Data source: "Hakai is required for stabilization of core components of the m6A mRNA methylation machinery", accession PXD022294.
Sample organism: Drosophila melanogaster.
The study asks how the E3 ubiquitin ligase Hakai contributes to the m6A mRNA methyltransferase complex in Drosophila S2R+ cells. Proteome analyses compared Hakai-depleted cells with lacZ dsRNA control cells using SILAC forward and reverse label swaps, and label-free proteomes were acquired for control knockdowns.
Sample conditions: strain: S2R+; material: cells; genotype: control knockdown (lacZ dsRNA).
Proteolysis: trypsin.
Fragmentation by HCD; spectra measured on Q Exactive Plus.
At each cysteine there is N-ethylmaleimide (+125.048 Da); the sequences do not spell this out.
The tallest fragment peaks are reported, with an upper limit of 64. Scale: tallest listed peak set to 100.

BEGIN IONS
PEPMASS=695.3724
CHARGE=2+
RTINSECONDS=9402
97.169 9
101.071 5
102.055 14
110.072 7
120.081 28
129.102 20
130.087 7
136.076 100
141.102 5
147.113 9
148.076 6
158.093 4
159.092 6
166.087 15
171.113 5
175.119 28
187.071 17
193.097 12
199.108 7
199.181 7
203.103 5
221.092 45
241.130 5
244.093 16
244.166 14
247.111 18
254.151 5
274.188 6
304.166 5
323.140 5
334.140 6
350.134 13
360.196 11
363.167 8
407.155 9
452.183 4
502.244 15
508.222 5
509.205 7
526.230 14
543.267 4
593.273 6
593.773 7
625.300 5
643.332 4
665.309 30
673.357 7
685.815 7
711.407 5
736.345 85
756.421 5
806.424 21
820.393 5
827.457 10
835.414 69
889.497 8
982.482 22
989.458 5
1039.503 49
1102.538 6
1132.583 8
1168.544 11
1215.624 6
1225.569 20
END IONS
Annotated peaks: y1 (175.119), Imm-F (120.081), y8 (1132.583), y6 (889.497), b8 (1102.538), b9 (1215.624), b7 (989.458), b2-17 (241.130), Imm-Q (101.071), y1-17 (158.093)
Hits:
1. TRQDCFLLLR: 0.90
Modifications: only the fixed ones
Formula: C61H100N18O17S
Intensity explained: 11%
Cleavages seen: 5 of 9
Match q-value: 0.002
Protein: Cullin-associated NEDD8-dissociated protein 1 (Cand1, Q9VKY2)
Organism: Drosophila melanogaster
Order not fixed by the main ion series: T1-R2, Q3-D4, C5-L7
Likely co-fragmented peptide: YGEGFVAYCVR, charge 2, m/z 694.82; its peaks: b2 (221.092), y2 (274.188), b3 (350.134), b4 (407.155), y3 (502.244), y4 (665.309), y5 (736.345), y6 (835.414), y7 (982.482), y8 (1039.503), y9 (1168.544), y10 (1225.569)